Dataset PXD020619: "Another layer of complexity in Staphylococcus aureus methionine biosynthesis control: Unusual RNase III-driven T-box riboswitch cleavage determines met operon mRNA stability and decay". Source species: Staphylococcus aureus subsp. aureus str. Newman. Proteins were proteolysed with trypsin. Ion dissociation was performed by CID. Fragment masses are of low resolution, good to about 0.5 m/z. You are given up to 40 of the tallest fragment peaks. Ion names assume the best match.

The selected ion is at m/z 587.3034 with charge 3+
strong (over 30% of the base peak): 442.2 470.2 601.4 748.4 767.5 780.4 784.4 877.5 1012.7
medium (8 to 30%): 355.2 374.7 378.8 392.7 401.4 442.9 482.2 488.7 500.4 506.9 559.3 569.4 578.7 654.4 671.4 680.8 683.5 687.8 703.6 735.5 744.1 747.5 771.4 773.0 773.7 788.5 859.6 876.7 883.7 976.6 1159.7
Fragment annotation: 355.2 -> y3+ +GLR(+10.01), 470.2 -> y4+ +D, 601.4 -> y5+ +M, 748.4 -> y6+ +F, 877.5 -> y7+ +E, 976.6 -> y8+ +V, 680.8 -> y12++, 780.4 -> y14++ +AE, 401.4 -> b4+, 500.4 -> b5+ +V, 671.4 -> b7+ +GN, 784.4 -> b8+ +I, 392.7 -> b8++, 883.7 -> b9+ +V, 442.2 -> b9++, 1012.7 -> b10+ +E, 506.9 -> b10++, 1159.7 -> b11+ +F, 703.6 -> b13++ +MD, 788.5 -> b15++ +GL, 859.6 -> y7-H2O+, 771.4 -> y14-H2O++, 654.4 -> b7-NH3+
Candidates, best first:
1. TVAEVGNIVEFMDGLR(+10.01) (confidence 99%)
PTMs: a heavy SILAC label on R16; Elemental formula: C70[13C]6H124N16[15N]4O25S; Calculated mass: 1758.8850 Da; Precursor error: +1.9 ppm; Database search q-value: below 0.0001; Protein: Uncharacterized protein (NWMN_0898, A0A0H3K791); Precursor neutral mass: 1758.888 Da; Order not shown by the fragments: T1-V2, A3-E4, G6-N7, G14-L15